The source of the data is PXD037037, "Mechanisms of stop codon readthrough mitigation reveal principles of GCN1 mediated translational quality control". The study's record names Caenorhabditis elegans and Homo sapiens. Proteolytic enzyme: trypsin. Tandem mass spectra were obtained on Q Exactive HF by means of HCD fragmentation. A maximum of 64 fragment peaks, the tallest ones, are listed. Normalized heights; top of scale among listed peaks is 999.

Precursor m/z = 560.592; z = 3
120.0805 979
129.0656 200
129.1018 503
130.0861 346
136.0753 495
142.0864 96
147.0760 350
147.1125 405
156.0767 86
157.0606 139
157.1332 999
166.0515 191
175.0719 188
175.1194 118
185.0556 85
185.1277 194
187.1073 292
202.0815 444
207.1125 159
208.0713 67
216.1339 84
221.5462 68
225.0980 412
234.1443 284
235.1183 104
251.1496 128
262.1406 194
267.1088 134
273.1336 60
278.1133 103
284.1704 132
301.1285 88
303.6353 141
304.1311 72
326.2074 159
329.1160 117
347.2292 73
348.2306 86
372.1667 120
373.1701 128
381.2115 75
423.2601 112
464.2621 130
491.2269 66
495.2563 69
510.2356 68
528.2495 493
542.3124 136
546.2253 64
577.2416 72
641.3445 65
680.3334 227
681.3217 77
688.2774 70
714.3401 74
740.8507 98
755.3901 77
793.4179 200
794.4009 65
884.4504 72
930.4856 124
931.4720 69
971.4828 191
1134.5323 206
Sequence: SSFSHYSGLK(+58.01)HEDK
Match probability: 0.75
Peaks accounted for:
- y1, 147.11
- y2, 262.14
- y4, 528.25
- y5, 714.34
- y7, 884.45
- y8, 971.48
- y9, 1134.53
- b2, 175.07
- b5, 546.23
- y1-H2O, 129.10
- y1-NH3, 130.09
- y3-H2O, 373.17
- y4-H2O, 510.24
- b2-H2O, 157.06
- b3-H2O, 304.13
- a2, 147.08
- int. FSH, 372.17
- immonium F, 120.08
- immonium Y, 136.08